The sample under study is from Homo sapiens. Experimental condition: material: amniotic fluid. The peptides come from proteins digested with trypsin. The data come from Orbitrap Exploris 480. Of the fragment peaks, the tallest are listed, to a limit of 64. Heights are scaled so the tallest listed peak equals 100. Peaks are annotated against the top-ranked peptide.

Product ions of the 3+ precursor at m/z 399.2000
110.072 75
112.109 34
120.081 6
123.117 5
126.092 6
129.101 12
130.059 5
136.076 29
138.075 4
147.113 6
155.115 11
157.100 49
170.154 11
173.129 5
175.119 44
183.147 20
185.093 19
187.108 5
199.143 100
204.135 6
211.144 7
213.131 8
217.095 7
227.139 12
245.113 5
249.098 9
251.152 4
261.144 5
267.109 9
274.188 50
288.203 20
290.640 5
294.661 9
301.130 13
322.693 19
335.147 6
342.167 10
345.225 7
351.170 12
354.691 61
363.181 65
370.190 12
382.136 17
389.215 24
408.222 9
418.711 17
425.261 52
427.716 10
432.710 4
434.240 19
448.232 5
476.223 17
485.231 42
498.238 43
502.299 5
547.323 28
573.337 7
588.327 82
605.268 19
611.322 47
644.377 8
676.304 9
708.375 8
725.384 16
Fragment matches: Imm-H 110.072 | Imm-Y 136.076 | y1+ 175.119 | a2+ 199.143 | y3++ 213.131 | b2+ 227.139 | internal EH-H2O 249.098 | internal HI 251.152 | internal EH 267.109 | y2+ 288.203 | internal HY 301.130 | b3+ 342.167 | internal DEH 382.136 | y6-H2O++ 418.711 | y3+ 425.261 | y6++ 427.716 | y7-H2O++ 476.223 | y7++ 485.231 | y4+ 588.327 | y5+ 725.384
Interpretation: (+26)-SLDEHYHIR (confidence 0.80); or anything else (confidence 0.20)
Precursor neutral mass: 1194.578 Da